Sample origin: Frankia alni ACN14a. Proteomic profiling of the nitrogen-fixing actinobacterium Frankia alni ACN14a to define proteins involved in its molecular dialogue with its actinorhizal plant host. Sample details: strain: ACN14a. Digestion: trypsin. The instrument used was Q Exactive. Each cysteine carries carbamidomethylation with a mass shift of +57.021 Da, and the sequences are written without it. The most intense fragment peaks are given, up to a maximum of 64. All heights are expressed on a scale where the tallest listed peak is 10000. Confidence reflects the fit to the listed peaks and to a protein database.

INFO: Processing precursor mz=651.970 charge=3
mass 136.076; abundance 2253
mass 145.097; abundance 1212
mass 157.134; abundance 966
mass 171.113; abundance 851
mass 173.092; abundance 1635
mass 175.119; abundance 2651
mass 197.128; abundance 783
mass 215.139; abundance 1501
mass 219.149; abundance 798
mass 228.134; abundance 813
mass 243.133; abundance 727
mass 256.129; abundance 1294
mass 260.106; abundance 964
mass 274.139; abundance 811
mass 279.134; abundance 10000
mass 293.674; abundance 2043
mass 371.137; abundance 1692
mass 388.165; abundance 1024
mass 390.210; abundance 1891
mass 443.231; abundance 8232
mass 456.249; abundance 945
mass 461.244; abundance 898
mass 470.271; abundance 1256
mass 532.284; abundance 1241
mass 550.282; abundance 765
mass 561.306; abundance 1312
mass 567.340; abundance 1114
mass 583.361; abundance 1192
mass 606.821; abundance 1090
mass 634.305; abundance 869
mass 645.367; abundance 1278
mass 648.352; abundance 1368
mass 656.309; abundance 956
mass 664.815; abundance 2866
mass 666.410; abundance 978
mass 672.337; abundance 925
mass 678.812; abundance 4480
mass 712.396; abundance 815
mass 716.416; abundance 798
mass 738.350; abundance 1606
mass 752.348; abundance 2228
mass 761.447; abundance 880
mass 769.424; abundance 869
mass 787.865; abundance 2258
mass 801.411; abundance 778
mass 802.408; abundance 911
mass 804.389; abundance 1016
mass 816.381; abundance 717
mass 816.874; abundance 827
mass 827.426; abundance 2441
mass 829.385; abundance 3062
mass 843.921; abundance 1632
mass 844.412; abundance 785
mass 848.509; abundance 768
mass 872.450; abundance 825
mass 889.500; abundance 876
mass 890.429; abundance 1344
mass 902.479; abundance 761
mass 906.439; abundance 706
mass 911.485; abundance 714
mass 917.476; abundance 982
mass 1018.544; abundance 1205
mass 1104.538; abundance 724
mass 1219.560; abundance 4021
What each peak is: y2 +PY = 279.13, b4 = 470.27, b5 +I = 583.36, b6 +E = 712.40, b7 +D = 827.43, b9 +YN = 1104.54, b10 +D = 1219.56, b11++ +H = 678.81, b12++ +F = 752.35, b13++ +A = 787.87, b14-H2O++ = 829.39, immonium Y = 136.08
Candidate sequences: {"RAELIEDYNDHFATPY": 0.99}
Monoisotopic mass: 1952.8905 Da; Explained intensity: 35%; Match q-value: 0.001; Protein: Propionyl-CoA carboxylase beta chain (PCCase) (Propanoyl-CoA:carbon dioxide ligase) (pcc, Q0RRE6); Location: 423-438; Protein's organism: Frankia alni; Observed mass: 1952.888 Da